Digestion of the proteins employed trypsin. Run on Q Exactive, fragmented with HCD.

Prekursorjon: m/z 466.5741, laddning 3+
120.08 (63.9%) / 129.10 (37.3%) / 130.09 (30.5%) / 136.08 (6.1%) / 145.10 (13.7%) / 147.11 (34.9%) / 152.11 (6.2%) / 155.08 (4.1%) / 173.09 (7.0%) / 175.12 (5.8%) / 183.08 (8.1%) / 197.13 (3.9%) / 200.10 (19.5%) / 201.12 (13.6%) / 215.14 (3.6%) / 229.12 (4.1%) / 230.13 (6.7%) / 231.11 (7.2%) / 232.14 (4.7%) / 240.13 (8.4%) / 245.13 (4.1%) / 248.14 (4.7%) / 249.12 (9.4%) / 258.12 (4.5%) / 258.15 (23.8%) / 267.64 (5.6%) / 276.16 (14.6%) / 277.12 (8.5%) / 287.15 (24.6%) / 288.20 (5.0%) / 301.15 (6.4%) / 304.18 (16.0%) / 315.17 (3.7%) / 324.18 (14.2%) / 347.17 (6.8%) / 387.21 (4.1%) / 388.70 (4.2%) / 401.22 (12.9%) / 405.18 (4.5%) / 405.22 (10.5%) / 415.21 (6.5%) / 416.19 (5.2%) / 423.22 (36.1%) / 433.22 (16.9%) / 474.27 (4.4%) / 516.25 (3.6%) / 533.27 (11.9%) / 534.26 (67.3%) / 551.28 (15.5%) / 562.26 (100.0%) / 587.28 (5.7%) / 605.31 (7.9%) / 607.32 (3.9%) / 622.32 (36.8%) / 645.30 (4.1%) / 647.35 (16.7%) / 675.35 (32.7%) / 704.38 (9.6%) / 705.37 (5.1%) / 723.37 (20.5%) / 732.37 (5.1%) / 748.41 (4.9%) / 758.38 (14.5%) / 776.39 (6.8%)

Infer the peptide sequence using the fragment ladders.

The 3+ precursor ion, m/z 466.5741, has neutral mass 1396.700 Da.

The y series is read from the C-terminus and starts from water plus a proton (19.018):
y1 147.11: +128.09 = K
y2 276.16: +129.05 = E
y3 423.22: +147.06 = F
y4 551.28: +128.06 = Q
y5 622.32: +71.04 = A
y6 723.37: +101.05 = T
Subtracting the last y ion from MH+: 674.34 = a gap, left open

b ladder as read from the N-terminus, with a proton (1.007) as the base:
b2 304.18: +303.17 = possibly F + R (order not shown)
b3 433.22: +129.04 = E
b4 562.26: +129.04 = E
b5 675.35: +113.09 = L/I
b6 776.39: +101.04 = T

Together the steps give [303.17 Da]EELTAQFEK, with each open stretch written as its mass. L is written for L/I.

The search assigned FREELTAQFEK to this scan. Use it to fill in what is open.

303.17 Da is FR, whose residues add up to 303.170.
Peptide mass: 1396.699 Da (calculated).

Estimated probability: 0.99
Interpreted peaks: 120.08 is imm F, 129.10 is y1-H2O, 130.09 is y1-NH3, 145.10 is internal TA-CO, 147.11 is y1, 155.08 is internal TA-H2O, 173.09 is internal TA, 197.13 is internal LT-H2O, 200.10 is internal AQ, 215.14 is internal LT, 249.12 is internal FE-CO, 258.15 is y2-H2O, 276.16 is y2, 277.12 is internal FE, 287.15 is b2-NH3, 301.15 is internal TAQ, 304.18 is b2, 347.17 is internal AQF, 388.70 is b6++, 405.18 is internal QFE, 405.22 is a3, 415.21 is b3-H2O, 416.19 is b3-NH3, 423.22 is y3, 433.22 is b3, 533.27 is y4-H2O, 534.26 is a4, 551.28 is y4, 562.26 is b4, 622.32 is y5, 647.35 is a5, 675.35 is b5, 723.37 is y6, 758.38 is b6-H2O, 776.39 is b6